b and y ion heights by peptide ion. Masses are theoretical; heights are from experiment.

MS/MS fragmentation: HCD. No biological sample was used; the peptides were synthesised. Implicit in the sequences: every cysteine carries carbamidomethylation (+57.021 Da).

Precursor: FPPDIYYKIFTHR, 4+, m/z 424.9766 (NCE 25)
156.593 <10> (y2²⁺)
175.119 <80> (y1)
245.128 <140> (b2)
280.651 <30> (y4²⁺)
312.178 <70> (y2)
322.184 <10> (y7³⁺)
337.193 <100> (y5²⁺)
376.538 <20> (y8³⁺)
401.240 <100> (y6²⁺)
413.226 <160> (y3)
414.233 <40> (y9³⁺)
457.208 <50> (b4)
482.772 <210> (y7²⁺)
484.926 <999> (y11³⁺)
517.277 <480> (y12³⁺)
560.294 <440> (y4)
564.303 <230> (y8²⁺)
569.303 <30> (b9²⁺)
570.292 <60> (b5)
620.846 <170> (y9²⁺)
673.378 <260> (y5)
678.359 <280> (y10²⁺)
726.885 <140> (y11²⁺)
733.356 <10> (b6)
801.473 <60> (y6)
964.536 <40> (y7)

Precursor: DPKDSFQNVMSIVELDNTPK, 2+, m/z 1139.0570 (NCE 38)
147.113 <260> (y1)
213.087 <170> (b2)
244.166 <999> (y2)
341.182 <420> (b3)
345.213 <210> (y3)
456.209 <120> (b4)
459.256 <320> (y4)
543.241 <60> (b5)
574.283 <180> (y5)
687.367 <210> (y6)
690.309 <50> (b6)
816.410 <210> (y7)
818.368 <100> (b7)
915.478 <190> (y8)
932.411 <50> (b8)
1028.562 <40> (y9)
1115.594 <130> (y10)
1246.635 <190> (y11)
1345.703 <40> (y12)
1459.746 <40> (y13)

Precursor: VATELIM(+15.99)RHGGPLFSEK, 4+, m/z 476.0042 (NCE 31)
147.113 <662> (y1)
171.113 <640> (b2)
276.155 <247> (y2)
360.700 <180> (y6²⁺)
363.187 <629> (y3)
463.243 <67> (y12³⁺)
500.938 <90> (y13³⁺)
510.256 <494> (y4)
543.952 <79> (y14³⁺)
564.301 <247> (y10²⁺)
577.635 <999> (y15³⁺)
591.308 <225> (b11²⁺)
601.314 <977> (y16³⁺)
623.340 <168> (y5)
637.819 <573> (y11²⁺)
694.361 <674> (y12²⁺)
696.377 <79> (b13²⁺)
720.393 <404> (y6)
750.903 <999> (y13²⁺)
774.407 <90> (b7)
777.414 <168> (y7)
815.424 <730> (y14²⁺)
834.436 <471> (y8)

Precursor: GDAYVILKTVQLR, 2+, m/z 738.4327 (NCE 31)
173.056 <20> (b2)
175.119 <130> (y1)
244.093 <390> (b3)
288.203 <40> (y2)
372.740 <60> (y6²⁺)
407.156 <549> (b4)
416.262 <130> (y3)
429.282 <60> (y7²⁺)
485.824 <180> (y8²⁺)
506.225 <549> (b5)
515.330 <140> (y4)
535.358 <270> (y9²⁺)
616.378 <659> (y5)
616.890 <200> (y10²⁺)
619.309 <280> (b6)
652.408 <380> (y11²⁺)
709.922 <30> (y12²⁺)
732.393 <90> (b7)
744.473 <859> (y6)
857.557 <979> (y7)
961.535 <40> (b9)
970.641 <999> (y8)
1069.709 <350> (y9)
1232.772 <50> (y10)

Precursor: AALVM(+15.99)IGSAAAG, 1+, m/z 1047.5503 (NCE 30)
147.076 <100> (y2)
256.166 <519> (b3)
355.234 <410> (b4)
502.269 <999> (b5)
546.288 <230> (y7)
615.353 <360> (b6)
672.375 <150> (b7)
693.324 <70> (y8)
759.407 <160> (b8)
830.444 <220> (b9)
901.481 <150> (b10)

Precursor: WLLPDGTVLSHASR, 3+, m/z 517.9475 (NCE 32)
175.119 <30> (y1)
235.627 <30> (y4²⁺)
262.151 <40> (y2)
279.143 <30> (y5²⁺)
300.171 <490> (b2)
333.188 <80> (y3)
335.685 <30> (y6²⁺)
385.219 <20> (y7²⁺)
413.255 <50> (b3)
435.743 <20> (y8²⁺)
464.254 <140> (y9²⁺)
470.247 <140> (y4)
521.767 <100> (y10²⁺)
557.279 <350> (y5)
570.294 <999> (y11²⁺)
626.836 <300> (y12²⁺)
670.363 <350> (y6)
769.432 <160> (y7)
870.479 <50> (y8)
927.501 <140> (y9)
1042.528 <160> (y10)
1139.580 <60> (y11)

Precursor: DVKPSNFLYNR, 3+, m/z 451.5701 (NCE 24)
175.119 <30> (y1)
215.103 <30> (b2)
226.616 <30> (y3²⁺)
283.158 <30> (y4²⁺)
289.162 <60> (y2)
321.166 <10> (b6²⁺)
356.692 <20> (y5²⁺)
394.701 <20> (b7²⁺)
452.225 <999> (y3)
565.309 <180> (y4)
569.804 <80> (y9²⁺)
641.325 <150> (b6)
712.378 <20> (y5)
788.394 <130> (b7)

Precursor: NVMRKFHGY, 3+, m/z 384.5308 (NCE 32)
182.081 <280> (y1)
214.119 <40> (b2)
239.103 <270> (y2)
376.162 <250> (y3)
404.217 <60> (y6²⁺)
457.245 <50> (b7²⁺)
469.737 <999> (y7²⁺)
501.260 <40> (b4)
519.271 <330> (y8²⁺)
523.230 <50> (y4)
651.325 <40> (y5)
776.424 <10> (b6)
807.426 <20> (y6)
938.466 <30> (y7)

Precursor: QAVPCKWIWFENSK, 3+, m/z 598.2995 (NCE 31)
147.113 <122> (y1)
200.103 <244> (b2)
234.145 <97> (y2)
299.171 <244> (b3)
348.188 <171> (y3)
405.693 <49> (y6²⁺)
477.230 <219> (y4)
555.274 <24> (y8²⁺)
624.299 <609> (y5)
699.337 <146> (y10²⁺)
747.864 <901> (y11²⁺)
797.398 <146> (y12²⁺)
810.378 <999> (y6)
870.429 <24> (b7)
923.462 <366> (y7)
1109.542 <268> (y8)
1237.636 <97> (y9)
1397.667 <24> (y10)